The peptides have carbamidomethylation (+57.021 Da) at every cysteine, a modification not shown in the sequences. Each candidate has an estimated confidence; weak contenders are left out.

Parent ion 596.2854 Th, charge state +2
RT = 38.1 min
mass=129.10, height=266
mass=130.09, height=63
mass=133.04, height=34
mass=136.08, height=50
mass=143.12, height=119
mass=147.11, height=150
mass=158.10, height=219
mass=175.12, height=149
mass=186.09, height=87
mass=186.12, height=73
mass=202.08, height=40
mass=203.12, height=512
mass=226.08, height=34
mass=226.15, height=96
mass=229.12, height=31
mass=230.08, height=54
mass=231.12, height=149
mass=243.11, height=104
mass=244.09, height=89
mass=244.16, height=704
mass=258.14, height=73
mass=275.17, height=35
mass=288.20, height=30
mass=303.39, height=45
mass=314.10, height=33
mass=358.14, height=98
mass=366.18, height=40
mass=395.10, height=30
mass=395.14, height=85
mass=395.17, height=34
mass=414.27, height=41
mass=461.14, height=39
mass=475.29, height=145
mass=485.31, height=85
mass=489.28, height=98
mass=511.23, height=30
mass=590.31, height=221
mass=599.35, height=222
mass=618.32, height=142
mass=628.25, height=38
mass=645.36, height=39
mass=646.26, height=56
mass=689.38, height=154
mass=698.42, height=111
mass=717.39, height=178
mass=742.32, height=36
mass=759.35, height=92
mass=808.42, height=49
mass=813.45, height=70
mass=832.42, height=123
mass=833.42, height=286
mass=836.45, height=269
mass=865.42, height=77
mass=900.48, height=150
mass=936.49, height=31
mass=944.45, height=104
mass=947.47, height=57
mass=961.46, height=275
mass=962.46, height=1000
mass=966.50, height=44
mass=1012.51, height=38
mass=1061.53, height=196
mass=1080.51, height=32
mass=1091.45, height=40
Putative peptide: MVEDVENSIR - 99%
Modifications: none; Theoretical neutral mass: 1190.5601 Da; Precursor error: -3.3 ppm; Matched intensity: 20%; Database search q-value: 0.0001; Precursor neutral mass: 1190.556 Da; Order taken from the database: M1-V2, N7-S8
Matched peaks: 175.12 = y1 +R | 288.20 = y2 +I | 489.28 = y4 +NS | 618.32 = y5 +E | 717.39 = y6 +V | 832.42 = y7 +D | 961.46 = y8 +E | 231.12 = b2 +MV | 203.12 = a2
Likely co-fragmented peptide: GKNECGIESDVNAGIPK (3+, m/z 596.62): 147.11 = y1 | 186.12 = b2 | 244.16 = y2 | 414.27 = y4 | 485.31 = y5 | 599.35 = y6 | 646.26 = b6 | 698.42 = y7 | 759.35 = b7 | 813.45 = y8 | 900.48 = y9

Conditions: organism=Schistosoma mansoni. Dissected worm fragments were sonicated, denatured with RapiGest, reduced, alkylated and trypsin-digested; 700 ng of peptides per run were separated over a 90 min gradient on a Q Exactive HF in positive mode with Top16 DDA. Sample details: material: esophageal fragment of adult worm; time: adult, 45 days after mouse infection. Digestion of the proteins employed trypsin. Spectra from Q Exactive HF.